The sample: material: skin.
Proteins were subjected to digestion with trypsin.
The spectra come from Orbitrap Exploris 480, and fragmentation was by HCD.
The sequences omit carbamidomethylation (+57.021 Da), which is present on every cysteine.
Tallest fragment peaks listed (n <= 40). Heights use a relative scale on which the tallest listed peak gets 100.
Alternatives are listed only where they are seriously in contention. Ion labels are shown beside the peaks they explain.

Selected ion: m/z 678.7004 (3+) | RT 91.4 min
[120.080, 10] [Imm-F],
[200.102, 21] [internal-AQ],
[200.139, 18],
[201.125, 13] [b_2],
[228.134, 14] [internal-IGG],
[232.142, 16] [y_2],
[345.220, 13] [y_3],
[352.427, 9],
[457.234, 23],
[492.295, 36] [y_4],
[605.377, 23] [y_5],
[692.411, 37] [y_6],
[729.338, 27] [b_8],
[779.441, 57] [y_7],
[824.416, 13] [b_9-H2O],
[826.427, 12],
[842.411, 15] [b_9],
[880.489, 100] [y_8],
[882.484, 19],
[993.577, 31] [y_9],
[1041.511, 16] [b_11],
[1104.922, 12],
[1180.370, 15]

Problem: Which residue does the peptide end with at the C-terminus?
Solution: The residue is arginine (R).

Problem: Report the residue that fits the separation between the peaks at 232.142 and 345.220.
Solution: It works out to 113.078, which fits leucine or isoleucine (L/I) (residue mass 113.084).

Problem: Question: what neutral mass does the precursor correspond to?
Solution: 2033.079 Da, where the mass equals 3 times (m/z − 1.00728).

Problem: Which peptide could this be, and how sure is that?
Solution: ISEGDIGGIAQITSSLFLGR - confident, 99%

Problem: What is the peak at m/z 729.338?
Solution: The peak at m/z 729.338 is b_8: the first 8 residues (ISEGDIGG), charge 1+.

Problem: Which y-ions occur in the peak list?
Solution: y2, y3, y4, y5, y6, y7, y8 and y9.